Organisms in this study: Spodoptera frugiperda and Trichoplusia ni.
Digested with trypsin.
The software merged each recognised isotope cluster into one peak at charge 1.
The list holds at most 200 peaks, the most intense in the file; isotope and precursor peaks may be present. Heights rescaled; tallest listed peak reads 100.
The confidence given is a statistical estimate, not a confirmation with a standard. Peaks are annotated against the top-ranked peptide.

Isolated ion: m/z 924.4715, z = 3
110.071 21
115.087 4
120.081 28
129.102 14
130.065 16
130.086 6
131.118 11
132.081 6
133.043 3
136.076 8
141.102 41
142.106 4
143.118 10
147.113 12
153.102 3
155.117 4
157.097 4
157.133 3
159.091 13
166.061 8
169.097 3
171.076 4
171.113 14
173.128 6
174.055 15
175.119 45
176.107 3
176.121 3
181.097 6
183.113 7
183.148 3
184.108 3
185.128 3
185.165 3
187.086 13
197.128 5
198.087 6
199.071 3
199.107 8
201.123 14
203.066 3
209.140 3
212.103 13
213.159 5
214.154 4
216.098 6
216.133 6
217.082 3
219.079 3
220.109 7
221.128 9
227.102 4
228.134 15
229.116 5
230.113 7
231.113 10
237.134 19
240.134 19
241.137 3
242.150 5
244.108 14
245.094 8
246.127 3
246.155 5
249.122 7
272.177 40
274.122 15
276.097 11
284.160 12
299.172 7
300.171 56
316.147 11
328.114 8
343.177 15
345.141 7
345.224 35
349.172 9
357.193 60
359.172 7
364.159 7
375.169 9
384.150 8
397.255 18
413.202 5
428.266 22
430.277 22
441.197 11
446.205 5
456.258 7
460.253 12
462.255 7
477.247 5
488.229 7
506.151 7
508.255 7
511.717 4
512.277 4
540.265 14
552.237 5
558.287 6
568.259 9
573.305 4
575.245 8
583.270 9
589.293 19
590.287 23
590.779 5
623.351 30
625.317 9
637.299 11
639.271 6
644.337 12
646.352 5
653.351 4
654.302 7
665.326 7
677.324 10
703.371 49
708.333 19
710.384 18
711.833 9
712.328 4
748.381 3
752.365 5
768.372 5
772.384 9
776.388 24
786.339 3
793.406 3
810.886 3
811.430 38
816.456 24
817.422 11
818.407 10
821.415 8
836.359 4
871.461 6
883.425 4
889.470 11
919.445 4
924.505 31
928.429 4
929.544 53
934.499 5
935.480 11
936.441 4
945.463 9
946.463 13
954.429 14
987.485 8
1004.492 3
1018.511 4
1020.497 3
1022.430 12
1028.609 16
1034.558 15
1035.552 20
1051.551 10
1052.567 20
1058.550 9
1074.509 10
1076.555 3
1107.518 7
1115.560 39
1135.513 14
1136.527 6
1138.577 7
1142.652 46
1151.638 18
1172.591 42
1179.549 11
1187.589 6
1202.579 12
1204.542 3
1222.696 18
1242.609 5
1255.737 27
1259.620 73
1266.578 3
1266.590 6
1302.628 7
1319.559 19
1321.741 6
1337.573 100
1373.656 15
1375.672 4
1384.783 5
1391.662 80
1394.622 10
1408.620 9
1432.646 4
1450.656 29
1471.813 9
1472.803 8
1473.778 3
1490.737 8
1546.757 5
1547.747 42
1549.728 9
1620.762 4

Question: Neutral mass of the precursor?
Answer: Subtract 1.00728 from the m/z and multiply the result by 3: 2770.393 Da.

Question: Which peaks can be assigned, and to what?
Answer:
| m/z | ion |
|---|---|
| 1337.573 | b13 |
| 811.430 | y7 |
| 623.351 | y5 |
| 1450.656 | b14 |
| 120.081 | imm(F) |
| 110.071 | imm(H) |
| 1052.567 | y9 |
| 1035.552 | y9-NH3 |
| 1319.559 | b13-H2O |
| 1151.638 | y10 |
| 710.384 | y6 |
| 397.255 | y3 |
| 1034.558 | y9-H2O |
| 129.102 | y1-H2O |
| 1135.513 | b11 |
| 1022.430 | b10 |
| 147.113 | y1 |
| 316.147 | int. ISD |
| 1549.728 | b15 |
| 568.259 | b11(2+) |
| 384.150 | b4 |
| 1107.518 | a11 |
| 299.172 | int. AVQ |
| 364.159 | int. PEH |
| 1136.527 | b11 M+1 |
| 130.086 | y1-NH3 |
| 1321.741 | y12 |
| 552.237 | b6 |
| 477.247 | int. PEHL |
| 836.359 | b8 |
| 1432.646 | b14-H2O |
| 511.717 | b10(2+) |
| 1620.762 | b16 |
| 1204.542 | b12-H2O |
| 810.886 | b16(2+) |

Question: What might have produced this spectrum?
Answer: DGPNPAFHDAISDIVAVQLTSPEHLK [99%]

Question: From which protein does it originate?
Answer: Angiotensin-converting enzyme (LOC118269827, A0A9R0ECL2, Spodoptera frugiperda), residues 474 to 499 (other genes whose proteins hold it: 1).

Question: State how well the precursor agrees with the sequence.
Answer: The computed m/z is 924.4715; the error is therefore 0.0 ppm.